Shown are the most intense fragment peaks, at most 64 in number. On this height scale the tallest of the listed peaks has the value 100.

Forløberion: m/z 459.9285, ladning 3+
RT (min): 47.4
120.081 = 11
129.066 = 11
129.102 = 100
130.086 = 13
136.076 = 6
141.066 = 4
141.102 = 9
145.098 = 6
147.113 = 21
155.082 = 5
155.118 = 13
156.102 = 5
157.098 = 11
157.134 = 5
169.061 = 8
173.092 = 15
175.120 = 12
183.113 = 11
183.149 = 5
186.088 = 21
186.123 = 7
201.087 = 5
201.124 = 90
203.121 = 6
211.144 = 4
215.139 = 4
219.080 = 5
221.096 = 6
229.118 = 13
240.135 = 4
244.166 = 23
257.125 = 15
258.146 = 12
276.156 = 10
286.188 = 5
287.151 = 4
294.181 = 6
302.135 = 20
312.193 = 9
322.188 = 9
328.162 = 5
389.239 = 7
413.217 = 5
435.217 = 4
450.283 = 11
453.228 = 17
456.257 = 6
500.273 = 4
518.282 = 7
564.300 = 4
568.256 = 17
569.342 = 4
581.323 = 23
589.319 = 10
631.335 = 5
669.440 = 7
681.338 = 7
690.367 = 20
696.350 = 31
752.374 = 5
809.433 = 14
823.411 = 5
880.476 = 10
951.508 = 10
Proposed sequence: LKGQAALDMFRK
Confidence: very high, 99%
PTMs: none | Calculated monoisotopic mass: 1376.7598 Da | Bonds covered: 7 of 11 | Protein: Lipoprotein (TDE_1190, Q73NG3) | Residues: 108-119 | Protein's organism: Treponema denticola | Residues whose order the peaks leave open: L1-Q4, F10-R11
Labelled peaks: 147.113 y1 | 450.283 y3 | 581.323 y4 | 696.350 y5 | 809.433 y6 | 880.476 y7 | 951.508 y8 | 569.342 b6 | 129.102 y1-H2O | 130.086 y1-NH3 | 286.188 y2-NH3 | 564.300 y4-NH3 | 141.102 b3-H2O^2+ | 257.125 int GQA | 328.162 int GQAA | 435.217 int MFR | 120.081 F immonium

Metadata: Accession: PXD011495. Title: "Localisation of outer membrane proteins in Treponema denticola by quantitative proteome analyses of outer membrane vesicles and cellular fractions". The specimen is from Treponema denticola ATCC 35405. Recorded for this sample: strain: ATCC 35405. Cleavage enzyme: trypsin. Mass spectrometer: Q Exactive. Fragmentation method: HCD.